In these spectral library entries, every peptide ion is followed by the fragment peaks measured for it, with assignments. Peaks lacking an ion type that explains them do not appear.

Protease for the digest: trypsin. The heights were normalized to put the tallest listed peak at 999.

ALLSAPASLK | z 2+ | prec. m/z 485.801
129.102 : 999 (y1-H2O)
157.132 : 371 (a2)
673.394 : 349 (y7)
185.129 : 244 (b2)
786.471 : 218 (y8)
515.319 : 195 (y5)
147.110 : 167 (y1)
586.360 : 76 (y6)
347.229 : 41 (y3)
260.197 : 41 (y2)
256.129 : 28 (internal-SAP)
240.135 : 21 (internal-APA)
Probability: 99%